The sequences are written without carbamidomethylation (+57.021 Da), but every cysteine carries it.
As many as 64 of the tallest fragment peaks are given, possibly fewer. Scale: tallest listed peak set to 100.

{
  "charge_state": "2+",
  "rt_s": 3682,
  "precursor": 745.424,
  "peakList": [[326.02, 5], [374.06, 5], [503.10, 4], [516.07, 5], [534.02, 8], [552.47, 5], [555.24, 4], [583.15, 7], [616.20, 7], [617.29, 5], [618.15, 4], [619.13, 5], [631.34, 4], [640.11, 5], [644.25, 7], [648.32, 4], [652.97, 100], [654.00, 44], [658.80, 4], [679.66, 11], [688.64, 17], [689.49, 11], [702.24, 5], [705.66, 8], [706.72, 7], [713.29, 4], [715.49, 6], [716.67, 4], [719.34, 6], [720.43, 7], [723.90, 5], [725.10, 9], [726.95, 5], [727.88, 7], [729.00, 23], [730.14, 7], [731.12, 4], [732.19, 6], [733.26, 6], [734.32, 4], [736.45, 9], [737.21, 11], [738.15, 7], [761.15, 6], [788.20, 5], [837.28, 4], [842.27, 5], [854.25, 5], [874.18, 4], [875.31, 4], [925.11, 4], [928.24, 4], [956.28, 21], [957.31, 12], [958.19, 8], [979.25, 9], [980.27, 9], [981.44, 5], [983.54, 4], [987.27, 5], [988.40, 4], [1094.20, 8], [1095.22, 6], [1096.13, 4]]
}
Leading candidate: ANPIDHLLLENLK
Posterior probability: 99%
Modifications: none
Monoisotopic mass: 1488.8300 Da
Explained intensity: 35%
Cleavages seen: 8 of 12
Observed mass: 1488.833 Da
Order not fixed by the main ion series: A1-N2, P3-I4, N11-K13
Fragment assignments:
| m/z | ion |
|---|---|
| 374.06 | y3 |
| 503.10 | y4 |
| 616.20 | y5 |
| 652.97 | y11^2+ |
| 729.00 | y6 |
| 730.14 | y6 M+1 |
| 736.45 | parent-H2O^2+ |
| 761.15 | b7 |
| 842.27 | y7 |
| 874.18 | b8 |
| 979.25 | y8 |
| 987.27 | b9 |
| 1094.20 | y9 |
| 1095.22 | y9 M+1 |

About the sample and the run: Digestion protease: trypsin. Fragmentation | CID. Fragment m/z values are accurate only to about 0.5.